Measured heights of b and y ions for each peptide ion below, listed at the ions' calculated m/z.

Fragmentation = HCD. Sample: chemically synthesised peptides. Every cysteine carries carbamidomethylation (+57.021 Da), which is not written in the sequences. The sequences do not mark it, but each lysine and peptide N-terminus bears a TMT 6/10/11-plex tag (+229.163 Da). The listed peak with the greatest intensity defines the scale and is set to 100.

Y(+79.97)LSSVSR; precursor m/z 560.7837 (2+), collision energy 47
175.119 100 y1
262.151 16 y2
361.219 5 y3
448.251 10 y4
473.200 34 b1
535.283 18 y5
586.284 18 b2
648.367 7 y6
673.316 14 b3
760.348 9 b4
859.416 2 b5
946.448 3 b6

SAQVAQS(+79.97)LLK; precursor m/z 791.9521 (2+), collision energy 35
317.202 30 b1
376.276 100 y1
388.239 26 b2
489.360 28 y2
516.298 62 b3
602.444 19 y3
615.366 44 b4
686.403 28 b5
814.462 18 b6

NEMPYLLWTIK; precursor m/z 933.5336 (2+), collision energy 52
344.213 88 b1
376.276 22 y1
473.256 100 b2
489.360 5 y2
590.407 4 y3
604.296 33 b3
701.349 8 b4
776.487 1 y4
864.412 8 b5
977.496 2 b6

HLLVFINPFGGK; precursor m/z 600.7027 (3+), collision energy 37
240.660 3 b2(2+)
297.202 23 b3(2+)
319.197 3 y4(2+)
346.736 42 b4(2+)
367.229 20 b1
367.724 22 y5(2+)
376.276 15 y1
420.271 13 b5(2+)
433.297 20 y2
476.813 2 b6(2+)
480.313 38 b2
490.319 100 y3
533.834 2 b7(2+)
582.361 3 b8(2+)
593.397 68 b3
637.387 46 y4
692.466 93 b4
734.440 79 y5
839.534 62 b5
848.483 14 y6
952.618 11 b6
961.567 2 y7
1066.661 12 b7

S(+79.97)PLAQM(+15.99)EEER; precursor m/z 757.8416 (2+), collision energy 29
175.119 18 y1
304.162 26 y2
397.169 100 b1
433.204 9 y3
559.761 2 y9(2+)
607.305 11 b3
678.343 13 b4
806.401 8 b5
837.341 4 y6
908.378 7 y7
953.436 3 b6
1082.479 3 b7
1118.515 53 y9
1211.522 4 b8
1340.564 3 b9

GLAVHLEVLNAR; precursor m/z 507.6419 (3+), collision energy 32
175.119 5 y1
246.156 4 y2
354.224 48 b5(2+)
360.199 4 y3
400.276 4 b2
410.766 9 b6(2+)
471.313 33 b3
473.283 13 y4
475.287 23 b7(2+)
476.272 13 y8(2+)
524.821 8 b8(2+)
525.806 1 y9(2+)
570.381 100 b4
572.352 28 y5
581.363 2 b9(2+)
638.385 2 b10(2+)
673.903 2 b11(2+)
701.394 65 y6
707.440 9 b5
814.478 54 y7
951.537 6 y8

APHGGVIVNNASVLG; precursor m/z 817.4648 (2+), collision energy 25
189.123 3 y2
301.207 5 b1
431.261 6 b7(2+)
480.795 12 b8(2+)
535.319 5 b3
537.817 16 b9(2+)
594.838 39 b10(2+)
630.357 100 b11(2+)
673.873 88 b12(2+)
723.407 48 b13(2+)
748.430 9 b6
779.949 45 b14(2+)
861.514 14 b7
960.583 16 b8
1074.626 5 b9
1188.669 2 b10
1259.706 2 b11
1346.738 2 b12
1445.806 2 b13

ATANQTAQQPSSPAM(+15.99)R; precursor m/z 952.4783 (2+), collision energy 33
175.119 42 y1
301.207 64 b1
402.255 49 b2
473.292 42 b3
490.244 34 y4
577.276 12 y5
587.335 27 b4
664.308 5 y6
715.394 42 b5
761.361 85 y7
816.441 38 b6
887.478 44 b7
889.420 20 y8
1015.537 56 b8
1017.478 9 y9
1088.515 20 y10
1143.596 100 b9
1189.563 10 y11
1317.622 6 y12
1327.680 12 b11
1414.712 15 b12
1431.665 6 y13
1603.749 7 y15

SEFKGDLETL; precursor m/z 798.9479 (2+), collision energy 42
132.102 4 y1
233.150 5 y2
317.202 13 b1
446.245 29 b2
504.300 3 b5(2+)
561.813 100 b6(2+)
593.313 12 b3
618.355 9 b7(2+)
682.877 14 b8(2+)
733.401 2 b9(2+)
1004.583 2 y7
1122.620 3 b6
1151.651 2 y8
1280.694 1 y9